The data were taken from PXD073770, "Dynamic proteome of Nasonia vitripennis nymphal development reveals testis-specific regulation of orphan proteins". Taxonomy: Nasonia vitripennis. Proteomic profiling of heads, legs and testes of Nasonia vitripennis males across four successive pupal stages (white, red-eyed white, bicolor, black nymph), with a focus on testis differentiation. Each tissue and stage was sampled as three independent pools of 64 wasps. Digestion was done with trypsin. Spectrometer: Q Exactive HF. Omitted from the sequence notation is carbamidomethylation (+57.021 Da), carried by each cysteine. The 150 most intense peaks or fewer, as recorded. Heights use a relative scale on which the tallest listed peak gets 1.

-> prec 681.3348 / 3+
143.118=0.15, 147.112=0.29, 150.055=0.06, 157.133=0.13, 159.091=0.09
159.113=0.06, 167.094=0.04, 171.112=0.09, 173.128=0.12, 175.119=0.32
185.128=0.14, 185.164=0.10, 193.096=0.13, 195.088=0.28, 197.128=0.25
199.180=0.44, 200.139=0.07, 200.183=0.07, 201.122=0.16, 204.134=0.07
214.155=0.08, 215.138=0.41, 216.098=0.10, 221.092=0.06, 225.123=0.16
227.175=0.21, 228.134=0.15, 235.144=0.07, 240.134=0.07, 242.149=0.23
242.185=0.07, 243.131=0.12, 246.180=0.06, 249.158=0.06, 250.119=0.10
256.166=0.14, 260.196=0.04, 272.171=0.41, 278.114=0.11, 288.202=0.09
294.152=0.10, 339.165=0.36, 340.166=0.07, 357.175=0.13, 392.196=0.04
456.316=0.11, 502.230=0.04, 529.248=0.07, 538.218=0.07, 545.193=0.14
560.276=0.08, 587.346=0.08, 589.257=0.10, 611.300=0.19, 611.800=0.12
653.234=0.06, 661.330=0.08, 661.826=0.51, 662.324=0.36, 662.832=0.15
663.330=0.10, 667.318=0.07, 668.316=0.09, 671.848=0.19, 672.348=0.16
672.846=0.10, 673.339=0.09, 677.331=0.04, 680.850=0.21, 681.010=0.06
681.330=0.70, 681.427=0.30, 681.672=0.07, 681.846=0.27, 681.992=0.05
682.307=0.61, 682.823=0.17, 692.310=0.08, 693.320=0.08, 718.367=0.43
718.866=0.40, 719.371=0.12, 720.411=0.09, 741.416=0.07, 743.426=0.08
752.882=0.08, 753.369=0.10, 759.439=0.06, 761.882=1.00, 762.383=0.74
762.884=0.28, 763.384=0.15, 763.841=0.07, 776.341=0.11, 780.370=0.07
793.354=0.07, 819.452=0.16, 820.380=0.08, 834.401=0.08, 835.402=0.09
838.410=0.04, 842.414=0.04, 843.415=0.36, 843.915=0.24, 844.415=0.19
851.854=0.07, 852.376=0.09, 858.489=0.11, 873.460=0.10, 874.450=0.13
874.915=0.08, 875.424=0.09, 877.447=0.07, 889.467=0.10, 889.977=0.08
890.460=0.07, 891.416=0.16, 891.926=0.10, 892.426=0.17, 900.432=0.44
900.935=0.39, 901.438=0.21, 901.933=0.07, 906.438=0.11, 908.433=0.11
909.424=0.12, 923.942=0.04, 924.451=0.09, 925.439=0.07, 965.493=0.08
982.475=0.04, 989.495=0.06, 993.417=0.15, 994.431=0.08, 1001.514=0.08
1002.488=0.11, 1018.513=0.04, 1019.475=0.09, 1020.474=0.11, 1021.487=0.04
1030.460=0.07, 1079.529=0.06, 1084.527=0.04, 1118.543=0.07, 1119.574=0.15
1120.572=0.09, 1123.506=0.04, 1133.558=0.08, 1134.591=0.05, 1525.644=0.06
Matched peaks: y1 = 175.119, a2 = 215.138, b2-H2O = 225.123, b2 = 243.131, b3-H2O = 339.165, b3-H2O M+1 = 340.166, b3 = 357.175, b4-H2O = 502.230, b5-H2O = 589.257, y10++ = 611.300, y10++ M+1 = 611.800, y11++ = 661.826, y11++ M+1 = 662.324, precursor+++ = 681.330, y12++ = 718.367, y12++ M+1 = 718.866, y12++ M+2 = 719.371, y5 = 720.411, y13-H2O++ = 752.882, y13-NH3++ = 753.369, y13++ = 761.882, y13++ M+1 = 762.383, y13++ M+2 = 762.884, y13++ M+3 = 763.384, y14-H2O++ = 834.401, y14++ = 843.415, y14++ M+1 = 843.915, y14++ M+2 = 844.415, b8-NH3 = 891.416, b8-NH3 M+1 = 892.426, y15++ = 900.432, y15++ M+1 = 900.935, y15++ M+2 = 901.438, y15++ M+3 = 901.933, b8 = 908.433, b16-H2O++ = 925.439, b9-NH3 = 1019.475, b9-NH3 M+1 = 1020.474
Sequence: ELNYSITSQGNDEFIRR - 0.99
Mods: none; Formula: C87H136N26O31; Calculated mass: 2040.9865 Da; Bond coverage: 9 of 16; Measured neutral mass: 2040.983 Da; Order not shown by the fragments: E1-L2, Q9-D12, E13-R16